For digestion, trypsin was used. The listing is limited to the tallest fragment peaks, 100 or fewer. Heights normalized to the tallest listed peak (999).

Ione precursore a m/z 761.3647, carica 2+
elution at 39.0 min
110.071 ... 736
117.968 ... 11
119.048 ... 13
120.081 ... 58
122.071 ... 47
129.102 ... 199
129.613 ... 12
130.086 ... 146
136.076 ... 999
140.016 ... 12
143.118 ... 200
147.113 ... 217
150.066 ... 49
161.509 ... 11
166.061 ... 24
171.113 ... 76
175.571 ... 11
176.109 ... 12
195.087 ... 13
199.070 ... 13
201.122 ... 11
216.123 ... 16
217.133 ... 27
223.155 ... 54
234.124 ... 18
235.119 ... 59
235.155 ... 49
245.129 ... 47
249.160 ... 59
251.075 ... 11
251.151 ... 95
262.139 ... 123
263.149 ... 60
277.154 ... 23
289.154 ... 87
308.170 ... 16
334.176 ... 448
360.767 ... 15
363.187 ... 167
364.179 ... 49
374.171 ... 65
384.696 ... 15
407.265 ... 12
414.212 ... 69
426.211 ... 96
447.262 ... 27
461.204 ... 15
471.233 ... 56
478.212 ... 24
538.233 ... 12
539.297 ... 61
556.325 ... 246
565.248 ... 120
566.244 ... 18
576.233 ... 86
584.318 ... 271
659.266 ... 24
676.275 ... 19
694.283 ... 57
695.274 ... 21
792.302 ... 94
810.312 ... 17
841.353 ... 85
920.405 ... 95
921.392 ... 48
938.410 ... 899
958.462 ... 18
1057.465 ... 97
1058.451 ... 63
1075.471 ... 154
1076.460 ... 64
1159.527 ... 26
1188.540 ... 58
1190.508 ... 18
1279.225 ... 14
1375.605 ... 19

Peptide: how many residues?
Number of residues: 13.

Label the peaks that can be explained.
147.113 y1 +K | 262.139 y2 +D | 363.187 y3 +T | 478.212 y4 +D | 565.248 y5 +S | 694.283 y6 +E | 841.353 y7 +F | 938.410 y8 +P | 1075.471 y9 +H | 538.233 y9²⁺ | 1188.540 y10 +L | 171.113 b2 +GL | 334.176 b3 +Y | 447.262 b4 +L | 584.318 b5 +H | 1159.527 b10 | 1375.605 b12 +TD | 129.102 y1-H2O | 130.086 y1-NH3 | 676.275 y6-H2O | 920.405 y8-H2O | 921.392 y8-NH3 | 1057.465 y9-H2O | 1058.451 y9-NH3 | 143.118 a2 | 556.325 a5 | 217.133 PF-CO internal | 223.155 LH-CO internal | 235.119 HP internal | 245.129 PF internal | 249.160 LY-CO internal | 251.151 LH internal | 277.154 LY internal | 374.171 PFE internal | 414.212 YLH internal | 461.204 PFES internal | 576.233 PFESD internal | 110.071 Imm-H | 120.081 Imm-F | 136.076 Imm-Y

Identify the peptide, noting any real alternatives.
GLYLHPFESDTDK, probability 99%

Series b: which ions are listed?
b2, b3, b4, b5, b10 and b12.

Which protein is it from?
Signal peptidase I (lepB, A0ABD7CBR6, Helicobacter pylori), residues 122 to 134.

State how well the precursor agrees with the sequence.
Calc. m/z 761.3646, error +0.1 ppm.

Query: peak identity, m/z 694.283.
Peak at m/z 694.283, assigned y6: the last 6 residues (ESDTDK), charge 1+.